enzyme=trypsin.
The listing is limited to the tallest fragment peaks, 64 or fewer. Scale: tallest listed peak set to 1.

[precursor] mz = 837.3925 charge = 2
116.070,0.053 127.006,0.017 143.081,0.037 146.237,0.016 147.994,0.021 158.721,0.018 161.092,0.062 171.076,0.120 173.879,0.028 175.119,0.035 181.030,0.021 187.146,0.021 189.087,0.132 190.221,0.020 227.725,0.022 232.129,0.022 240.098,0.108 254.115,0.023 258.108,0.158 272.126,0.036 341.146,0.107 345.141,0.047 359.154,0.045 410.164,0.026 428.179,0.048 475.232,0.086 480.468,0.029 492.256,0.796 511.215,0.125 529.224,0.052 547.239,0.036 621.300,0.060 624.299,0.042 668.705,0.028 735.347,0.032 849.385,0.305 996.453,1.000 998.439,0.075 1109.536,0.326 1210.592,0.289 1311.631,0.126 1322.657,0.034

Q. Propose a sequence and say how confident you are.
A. STSSTTIFNNEPGYR
Assignment confidence: 0.99

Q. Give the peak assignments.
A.
175.119: y1
492.256: y4
621.300: y5
735.347: y6
849.385: y7
996.453: y8
1109.536: y9
1210.592: y10
1311.631: y11
189.087: b2
475.232: y4-17
171.076: b2-18
258.108: b3-18
345.141: b4-18
547.239: b6-18
161.092: a2
341.146: internal NEP

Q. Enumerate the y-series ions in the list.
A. y1, y4, y5, y6, y7, y8, y9, y10 and y11.